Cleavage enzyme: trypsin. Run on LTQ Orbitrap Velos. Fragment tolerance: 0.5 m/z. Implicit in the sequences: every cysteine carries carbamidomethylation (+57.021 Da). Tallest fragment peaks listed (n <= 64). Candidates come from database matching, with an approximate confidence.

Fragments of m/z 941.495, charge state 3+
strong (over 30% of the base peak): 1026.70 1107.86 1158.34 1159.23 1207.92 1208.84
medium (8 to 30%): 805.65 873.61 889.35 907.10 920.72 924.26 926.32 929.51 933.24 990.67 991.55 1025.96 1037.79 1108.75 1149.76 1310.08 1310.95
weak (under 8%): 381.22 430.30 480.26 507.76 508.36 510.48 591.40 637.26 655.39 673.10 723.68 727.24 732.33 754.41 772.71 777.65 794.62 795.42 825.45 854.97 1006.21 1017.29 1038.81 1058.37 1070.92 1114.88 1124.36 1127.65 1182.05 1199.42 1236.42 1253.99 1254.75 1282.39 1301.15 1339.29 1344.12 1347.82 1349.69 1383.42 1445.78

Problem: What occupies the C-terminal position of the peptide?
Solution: It is lysine (K).

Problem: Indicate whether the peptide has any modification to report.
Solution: No, nothing to report.

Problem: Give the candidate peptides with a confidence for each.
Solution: GFGFVTYADSSVVDKVIQDNHIIIGK
Match confidence: very high, 99%
Close rivals: none in contention

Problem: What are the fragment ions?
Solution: y4 (430.30); y7 (794.62); y9 (1037.79); y16^2 (889.35); y17^2 (933.24); y18^2 (990.67); y19^2 (1025.96); y20^2 (1107.86); y21^2 (1158.34); y22^2 (1207.92); y22^3 (805.65); y24^3 (873.61); y25^2 (1383.42); b5 (508.36); b14 (1445.78); y17-18^2 (924.26); b7-18 (754.41); b8-18 (825.45); b24^2 or y24^2 (1310.08); y7 isotope (795.42)

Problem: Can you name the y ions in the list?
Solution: y4, y7, y9, y16, y17, y18, y19, y20, y21, y22, y24 and y25.